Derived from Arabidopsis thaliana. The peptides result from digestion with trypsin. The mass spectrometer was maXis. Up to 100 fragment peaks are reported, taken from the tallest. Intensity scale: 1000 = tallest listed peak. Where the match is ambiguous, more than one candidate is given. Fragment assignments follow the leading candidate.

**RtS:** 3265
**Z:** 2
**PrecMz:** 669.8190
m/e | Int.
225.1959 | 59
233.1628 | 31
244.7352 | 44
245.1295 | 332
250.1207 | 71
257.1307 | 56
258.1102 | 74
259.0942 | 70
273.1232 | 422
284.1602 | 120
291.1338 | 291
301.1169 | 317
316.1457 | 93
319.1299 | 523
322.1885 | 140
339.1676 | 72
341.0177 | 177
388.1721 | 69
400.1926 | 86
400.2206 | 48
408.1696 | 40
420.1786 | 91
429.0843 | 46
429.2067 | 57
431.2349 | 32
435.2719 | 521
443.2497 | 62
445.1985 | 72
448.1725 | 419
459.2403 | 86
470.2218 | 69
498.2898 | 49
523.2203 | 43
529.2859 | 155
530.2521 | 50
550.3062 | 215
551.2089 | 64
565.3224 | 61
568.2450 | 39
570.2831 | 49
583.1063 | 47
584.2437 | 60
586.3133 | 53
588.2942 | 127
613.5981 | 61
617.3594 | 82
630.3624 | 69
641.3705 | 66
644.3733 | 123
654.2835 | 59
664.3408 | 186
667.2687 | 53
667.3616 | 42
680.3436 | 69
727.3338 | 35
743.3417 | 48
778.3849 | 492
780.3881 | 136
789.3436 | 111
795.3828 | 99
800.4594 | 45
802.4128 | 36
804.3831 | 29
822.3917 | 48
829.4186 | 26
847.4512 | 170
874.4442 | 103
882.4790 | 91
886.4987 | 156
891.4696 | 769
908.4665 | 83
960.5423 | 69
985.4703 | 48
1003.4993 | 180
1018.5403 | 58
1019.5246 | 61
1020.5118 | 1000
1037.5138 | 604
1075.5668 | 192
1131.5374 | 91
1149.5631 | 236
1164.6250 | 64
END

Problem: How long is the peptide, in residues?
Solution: It has 10 residues.

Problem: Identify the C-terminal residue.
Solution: Arginine [R].

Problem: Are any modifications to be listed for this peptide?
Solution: Yes. What should be reported: acetylation on the N-terminus.

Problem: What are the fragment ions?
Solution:
322.1885  y2
435.2719  y3
664.3408  y5
778.3849  y6
891.4696  y7
1020.5118  y8
1149.5631  y9
319.1299  b2
448.1725  b3
789.3436  b6
874.4442  y7-NH3
1131.5374  y9-H2O
301.1169  b2-H2O
291.1338  a2
420.1786  a3
259.0942  int(EE)

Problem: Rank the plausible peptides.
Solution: [+42.0106]-FEELNNDLFR [90%]

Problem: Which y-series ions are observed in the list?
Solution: y2, y3, y5, y6, y7, y8 and y9.

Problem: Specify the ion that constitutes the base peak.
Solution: That's y8 at m/z 1020.5118, in other words the last 8 residues (ELNNDLFR), charge 1+.

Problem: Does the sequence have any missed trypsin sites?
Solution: Missed cleavages: none.

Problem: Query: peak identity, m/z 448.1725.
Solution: m/z: 448.1725 | Ion: b3 | Description: the first 3 residues (FEE), charge 1+